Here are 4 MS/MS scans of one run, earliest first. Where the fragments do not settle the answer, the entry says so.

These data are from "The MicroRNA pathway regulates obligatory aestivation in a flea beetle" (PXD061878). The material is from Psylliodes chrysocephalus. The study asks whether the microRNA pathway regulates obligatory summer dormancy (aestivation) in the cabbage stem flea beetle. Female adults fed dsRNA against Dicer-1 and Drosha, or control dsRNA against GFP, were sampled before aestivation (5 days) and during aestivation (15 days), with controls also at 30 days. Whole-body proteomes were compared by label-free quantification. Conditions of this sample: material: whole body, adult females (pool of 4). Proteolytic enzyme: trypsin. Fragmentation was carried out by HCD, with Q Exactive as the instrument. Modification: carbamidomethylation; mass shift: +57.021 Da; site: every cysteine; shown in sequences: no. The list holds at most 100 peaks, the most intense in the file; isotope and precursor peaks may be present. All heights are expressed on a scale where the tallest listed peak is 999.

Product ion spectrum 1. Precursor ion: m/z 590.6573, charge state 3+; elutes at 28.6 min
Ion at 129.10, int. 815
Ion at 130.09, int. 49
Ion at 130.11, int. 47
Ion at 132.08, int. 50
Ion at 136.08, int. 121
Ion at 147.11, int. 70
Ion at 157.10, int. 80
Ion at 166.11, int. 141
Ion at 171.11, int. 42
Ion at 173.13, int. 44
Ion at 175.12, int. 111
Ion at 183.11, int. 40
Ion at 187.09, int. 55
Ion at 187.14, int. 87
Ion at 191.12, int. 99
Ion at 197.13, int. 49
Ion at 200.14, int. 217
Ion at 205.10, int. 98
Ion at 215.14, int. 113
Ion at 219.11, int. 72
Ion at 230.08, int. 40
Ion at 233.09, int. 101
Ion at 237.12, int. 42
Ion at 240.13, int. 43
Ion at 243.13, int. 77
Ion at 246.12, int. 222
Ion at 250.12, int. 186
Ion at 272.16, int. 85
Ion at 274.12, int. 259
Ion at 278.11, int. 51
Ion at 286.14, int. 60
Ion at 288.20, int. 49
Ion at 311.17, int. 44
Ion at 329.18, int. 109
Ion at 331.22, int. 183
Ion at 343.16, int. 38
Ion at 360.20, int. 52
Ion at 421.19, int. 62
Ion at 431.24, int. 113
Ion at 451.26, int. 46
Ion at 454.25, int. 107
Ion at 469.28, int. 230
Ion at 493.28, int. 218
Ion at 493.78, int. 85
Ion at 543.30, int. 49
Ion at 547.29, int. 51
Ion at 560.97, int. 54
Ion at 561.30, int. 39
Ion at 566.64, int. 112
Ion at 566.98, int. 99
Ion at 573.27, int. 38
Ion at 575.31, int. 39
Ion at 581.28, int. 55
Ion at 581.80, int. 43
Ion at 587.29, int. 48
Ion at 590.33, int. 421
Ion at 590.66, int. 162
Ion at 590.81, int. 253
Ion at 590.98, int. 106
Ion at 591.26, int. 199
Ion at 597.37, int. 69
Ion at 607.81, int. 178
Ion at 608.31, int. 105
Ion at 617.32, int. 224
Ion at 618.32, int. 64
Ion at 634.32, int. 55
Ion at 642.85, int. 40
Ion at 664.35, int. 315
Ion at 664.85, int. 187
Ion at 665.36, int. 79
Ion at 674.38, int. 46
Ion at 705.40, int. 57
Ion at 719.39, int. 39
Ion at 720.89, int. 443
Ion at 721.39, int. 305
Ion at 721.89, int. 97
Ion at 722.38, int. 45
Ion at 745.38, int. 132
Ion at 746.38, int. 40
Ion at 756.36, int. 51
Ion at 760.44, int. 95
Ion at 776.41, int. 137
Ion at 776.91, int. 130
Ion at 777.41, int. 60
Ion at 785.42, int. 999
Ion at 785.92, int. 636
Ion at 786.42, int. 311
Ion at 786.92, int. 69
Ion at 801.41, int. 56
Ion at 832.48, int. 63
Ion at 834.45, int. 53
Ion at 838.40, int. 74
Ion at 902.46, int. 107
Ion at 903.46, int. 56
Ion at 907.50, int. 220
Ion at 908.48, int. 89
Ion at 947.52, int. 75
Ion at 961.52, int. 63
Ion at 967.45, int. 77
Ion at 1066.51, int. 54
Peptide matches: {"AKELINDLVTEPDRR with an M+1 precursor": "99%"}
Taxon: Psylliodes chrysocephalus | Order not shown by the fragments: N6-D7, L8-E11, P12-D13
Peak labels: 166.11 (y2^2+) | 175.12 (y1) | 183.11 (b2-NH3) | 200.14 (b2) | 311.17 (b3-H2O) | 329.18 (b3) | 331.22 (y2) | 343.16 (IND internal) | 493.28 (y8^2+) | 493.78 (y8^2+ isotope) | 543.30 (y4) | 566.64 (y14^3+) | 566.98 (y14^3+ isotope) | 607.81 (y10^2+) | 608.31 (y10^2+ isotope) | 664.35 (y11^2+) | 664.85 (y11^2+ isotope) | 665.36 (y11^2+ 2nd isotope) | 720.89 (y12^2+) | 721.39 (y12^2+ isotope) | 721.89 (y12^2+ 2nd isotope) | 756.36 (y6-NH3) | 776.41 (y13-H2O^2+) | 776.91 (y13-H2O^2+ isotope) | 777.41 (y13-H2O^2+ 2nd isotope) | 785.42 (y13^2+) | 785.92 (y13^2+ isotope) | 786.42 (y13^2+ 2nd isotope) | 786.92 (y13^2+ 3rd isotope)

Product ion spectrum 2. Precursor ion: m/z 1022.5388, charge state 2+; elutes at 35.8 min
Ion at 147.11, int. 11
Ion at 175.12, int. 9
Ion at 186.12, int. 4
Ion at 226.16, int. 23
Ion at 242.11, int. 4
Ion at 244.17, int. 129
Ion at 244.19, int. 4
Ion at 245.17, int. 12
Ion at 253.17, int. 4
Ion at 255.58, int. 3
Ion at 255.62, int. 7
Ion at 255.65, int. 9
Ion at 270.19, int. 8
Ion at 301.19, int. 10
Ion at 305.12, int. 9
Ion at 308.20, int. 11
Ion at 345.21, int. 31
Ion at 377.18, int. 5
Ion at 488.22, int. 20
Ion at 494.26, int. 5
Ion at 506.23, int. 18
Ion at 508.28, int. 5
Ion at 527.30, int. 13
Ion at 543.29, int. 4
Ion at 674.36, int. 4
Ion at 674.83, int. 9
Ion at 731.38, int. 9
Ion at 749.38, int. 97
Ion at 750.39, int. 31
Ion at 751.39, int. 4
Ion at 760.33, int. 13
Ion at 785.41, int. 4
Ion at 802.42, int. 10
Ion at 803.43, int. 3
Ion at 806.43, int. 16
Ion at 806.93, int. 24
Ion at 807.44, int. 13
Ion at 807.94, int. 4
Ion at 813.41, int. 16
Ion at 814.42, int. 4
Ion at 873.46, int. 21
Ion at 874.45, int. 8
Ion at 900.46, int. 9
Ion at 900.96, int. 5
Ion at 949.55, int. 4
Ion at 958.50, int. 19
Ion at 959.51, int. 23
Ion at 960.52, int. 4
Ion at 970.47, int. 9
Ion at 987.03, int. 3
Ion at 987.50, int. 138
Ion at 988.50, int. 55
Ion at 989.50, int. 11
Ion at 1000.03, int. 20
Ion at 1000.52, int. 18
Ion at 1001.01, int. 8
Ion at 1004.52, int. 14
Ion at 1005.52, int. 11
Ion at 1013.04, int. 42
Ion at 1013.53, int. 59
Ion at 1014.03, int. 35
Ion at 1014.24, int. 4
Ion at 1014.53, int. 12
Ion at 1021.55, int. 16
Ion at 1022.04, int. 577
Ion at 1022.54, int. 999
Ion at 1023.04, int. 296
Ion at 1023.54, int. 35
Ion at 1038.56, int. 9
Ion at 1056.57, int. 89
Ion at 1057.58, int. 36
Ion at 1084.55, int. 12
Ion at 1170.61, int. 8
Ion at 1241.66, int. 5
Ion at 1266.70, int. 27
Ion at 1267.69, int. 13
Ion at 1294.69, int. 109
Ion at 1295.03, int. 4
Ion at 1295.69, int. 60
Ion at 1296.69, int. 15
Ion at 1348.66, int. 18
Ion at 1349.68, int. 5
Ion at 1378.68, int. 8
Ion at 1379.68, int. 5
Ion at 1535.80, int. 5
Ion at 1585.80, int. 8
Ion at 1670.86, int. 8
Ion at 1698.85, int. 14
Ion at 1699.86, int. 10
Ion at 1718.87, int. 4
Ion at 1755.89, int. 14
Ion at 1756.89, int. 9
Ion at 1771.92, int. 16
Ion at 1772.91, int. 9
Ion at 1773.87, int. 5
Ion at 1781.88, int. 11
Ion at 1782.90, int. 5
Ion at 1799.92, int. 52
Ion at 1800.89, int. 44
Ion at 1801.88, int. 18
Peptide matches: {"LRQEFQANPPLPGSYTPK with an M+1 precursor": "99%"}
Taxon: Psylliodes chrysocephalus | Order not shown by the fragments: L1-R2, Q3-E4, P10-L11, P12-S14
Peak labels: 147.11 (y1) | 226.16 (y2-H2O) | 242.11 (PGS internal) | 244.17 (y2) | 245.17 (y2 isotope) | 253.17 (b2-NH3) | 270.19 (b2) | 308.20 (PPL internal) | 345.21 (y3) | 506.23 (PGSYT internal) | 508.28 (y4) | 527.30 (b4) | 674.36 (b5) | 731.38 (y7-H2O) | 749.38 (y7) | 750.39 (y7 isotope) | 751.39 (y7 2nd isotope) | 785.41 (b6-NH3) | 802.42 (b6) | 803.43 (b6 isotope) | 873.46 (b7) | 900.46 (b16^2+) | 900.96 (b16^2+ isotope) | 959.51 (y9) | 960.52 (y9 isotope) | 970.47 (b8-NH3) | 987.50 (b8) | 988.50 (b8 isotope) | 989.50 (b8 2nd isotope) | 1013.04 (p-H2O^2+) | 1013.53 (p-NH3^2+) | 1014.03 (p-NH3^2+ isotope) | 1014.53 (p-NH3^2+ 2nd isotope) | 1022.04 (p^2+) | 1022.54 (p^2+ isotope) | 1023.04 (p^2+ 2nd isotope) | 1023.54 (p^2+ 3rd isotope) | 1038.56 (y10-H2O) | 1056.57 (y10) | 1057.58 (y10 isotope) | 1084.55 (b9) | 1170.61 (y11) | 1241.66 (y12) | 1266.70 (a11) | 1294.69 (b11) | 1295.69 (b11 isotope) | 1296.69 (b11 2nd isotope) | 1535.80 (b14) | 1670.86 (a15) | 1698.85 (b15) | 1699.86 (b15 isotope) | 1755.89 (y16-H2O) | 1756.89 (y16-H2O isotope) | 1771.92 (a16) | 1772.91 (a16 isotope) | 1773.87 (y16) | 1781.88 (b16-H2O) | 1799.92 (b16)

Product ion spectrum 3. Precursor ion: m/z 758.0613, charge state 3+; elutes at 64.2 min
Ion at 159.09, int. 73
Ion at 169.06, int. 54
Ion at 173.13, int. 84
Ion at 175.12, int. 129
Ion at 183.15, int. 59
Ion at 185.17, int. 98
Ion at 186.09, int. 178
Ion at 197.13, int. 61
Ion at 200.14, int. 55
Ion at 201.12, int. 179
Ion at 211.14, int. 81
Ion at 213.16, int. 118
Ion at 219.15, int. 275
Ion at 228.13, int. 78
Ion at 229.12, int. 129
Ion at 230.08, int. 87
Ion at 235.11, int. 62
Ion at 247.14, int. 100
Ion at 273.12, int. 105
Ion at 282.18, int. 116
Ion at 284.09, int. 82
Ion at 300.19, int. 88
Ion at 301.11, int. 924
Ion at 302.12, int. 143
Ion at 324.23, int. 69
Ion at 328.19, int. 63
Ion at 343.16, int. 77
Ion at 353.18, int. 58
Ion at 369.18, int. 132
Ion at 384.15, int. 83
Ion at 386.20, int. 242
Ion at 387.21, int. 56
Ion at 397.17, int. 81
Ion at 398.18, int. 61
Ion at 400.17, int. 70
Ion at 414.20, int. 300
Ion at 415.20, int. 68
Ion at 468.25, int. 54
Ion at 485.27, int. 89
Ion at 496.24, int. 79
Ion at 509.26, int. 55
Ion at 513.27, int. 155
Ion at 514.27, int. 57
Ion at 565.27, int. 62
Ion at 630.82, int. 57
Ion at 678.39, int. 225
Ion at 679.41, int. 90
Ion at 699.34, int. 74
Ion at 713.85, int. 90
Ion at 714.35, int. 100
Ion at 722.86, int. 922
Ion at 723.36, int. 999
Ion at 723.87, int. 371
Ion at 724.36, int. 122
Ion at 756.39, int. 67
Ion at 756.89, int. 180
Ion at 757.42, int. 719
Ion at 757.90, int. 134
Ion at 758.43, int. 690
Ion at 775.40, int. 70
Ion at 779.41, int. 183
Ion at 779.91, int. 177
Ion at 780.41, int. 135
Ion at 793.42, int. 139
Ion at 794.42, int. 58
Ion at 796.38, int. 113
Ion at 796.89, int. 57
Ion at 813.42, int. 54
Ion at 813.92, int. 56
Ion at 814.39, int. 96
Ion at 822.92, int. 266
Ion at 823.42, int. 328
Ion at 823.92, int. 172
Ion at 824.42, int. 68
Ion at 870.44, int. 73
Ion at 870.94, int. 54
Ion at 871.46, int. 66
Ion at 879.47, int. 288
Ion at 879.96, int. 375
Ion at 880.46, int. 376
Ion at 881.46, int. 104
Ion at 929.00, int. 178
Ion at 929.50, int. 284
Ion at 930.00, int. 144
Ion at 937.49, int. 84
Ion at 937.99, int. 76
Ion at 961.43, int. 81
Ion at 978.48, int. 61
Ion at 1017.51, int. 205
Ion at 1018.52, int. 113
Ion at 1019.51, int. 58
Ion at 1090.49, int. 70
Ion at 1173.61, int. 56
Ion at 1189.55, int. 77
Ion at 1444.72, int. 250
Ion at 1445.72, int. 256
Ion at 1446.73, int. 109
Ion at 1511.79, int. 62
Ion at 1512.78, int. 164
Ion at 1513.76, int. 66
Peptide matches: {"FVQSNALPLLVEFN[Deamidated]HDTAQK": "50%"}
Peak labels: 219.15 (a2) | 247.14 (b2) | 699.34 (y6) | 813.42 (y14^2+) | 813.92 (y14^2+ isotope) | 961.43 (y8) | 1090.49 (y9) | 1189.55 (y10) | 1512.78 (y13)

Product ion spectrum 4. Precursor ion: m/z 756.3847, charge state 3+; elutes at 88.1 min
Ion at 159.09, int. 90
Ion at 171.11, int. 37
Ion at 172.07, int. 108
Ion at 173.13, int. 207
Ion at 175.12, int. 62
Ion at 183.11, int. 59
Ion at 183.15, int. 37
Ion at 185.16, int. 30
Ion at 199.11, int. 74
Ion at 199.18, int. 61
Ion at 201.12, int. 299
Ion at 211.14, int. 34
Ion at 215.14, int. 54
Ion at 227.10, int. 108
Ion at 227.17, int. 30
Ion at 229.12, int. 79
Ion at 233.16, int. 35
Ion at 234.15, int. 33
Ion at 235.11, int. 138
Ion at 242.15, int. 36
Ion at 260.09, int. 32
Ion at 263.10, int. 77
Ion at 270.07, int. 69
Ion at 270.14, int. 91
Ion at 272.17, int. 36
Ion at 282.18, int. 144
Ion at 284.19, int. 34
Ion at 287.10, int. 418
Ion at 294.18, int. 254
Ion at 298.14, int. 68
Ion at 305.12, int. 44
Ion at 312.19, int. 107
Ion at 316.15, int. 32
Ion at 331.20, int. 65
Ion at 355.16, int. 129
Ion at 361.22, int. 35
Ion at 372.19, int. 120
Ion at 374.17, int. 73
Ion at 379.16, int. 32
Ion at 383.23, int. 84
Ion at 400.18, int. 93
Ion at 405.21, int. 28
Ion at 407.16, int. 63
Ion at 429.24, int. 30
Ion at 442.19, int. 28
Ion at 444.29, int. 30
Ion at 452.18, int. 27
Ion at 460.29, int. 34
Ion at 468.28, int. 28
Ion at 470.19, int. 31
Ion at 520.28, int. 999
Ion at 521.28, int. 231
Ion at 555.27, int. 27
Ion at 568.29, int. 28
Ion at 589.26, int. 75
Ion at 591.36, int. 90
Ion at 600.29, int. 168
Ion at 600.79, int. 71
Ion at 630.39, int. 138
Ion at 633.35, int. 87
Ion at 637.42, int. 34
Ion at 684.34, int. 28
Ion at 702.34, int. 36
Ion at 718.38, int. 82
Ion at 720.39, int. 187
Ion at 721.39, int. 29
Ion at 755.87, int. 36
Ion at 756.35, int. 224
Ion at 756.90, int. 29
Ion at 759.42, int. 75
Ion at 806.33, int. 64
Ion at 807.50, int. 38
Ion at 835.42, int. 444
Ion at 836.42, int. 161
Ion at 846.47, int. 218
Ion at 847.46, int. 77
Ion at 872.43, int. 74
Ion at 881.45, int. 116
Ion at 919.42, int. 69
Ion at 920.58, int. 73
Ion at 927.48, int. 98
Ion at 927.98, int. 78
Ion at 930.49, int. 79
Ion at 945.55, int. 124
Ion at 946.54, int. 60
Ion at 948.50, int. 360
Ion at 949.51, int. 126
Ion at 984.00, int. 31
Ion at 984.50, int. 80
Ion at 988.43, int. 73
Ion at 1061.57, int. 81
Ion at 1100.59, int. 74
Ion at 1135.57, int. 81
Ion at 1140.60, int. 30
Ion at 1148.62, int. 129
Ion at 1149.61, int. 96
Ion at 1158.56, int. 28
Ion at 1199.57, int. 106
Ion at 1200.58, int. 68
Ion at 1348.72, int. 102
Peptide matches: no peptide assigned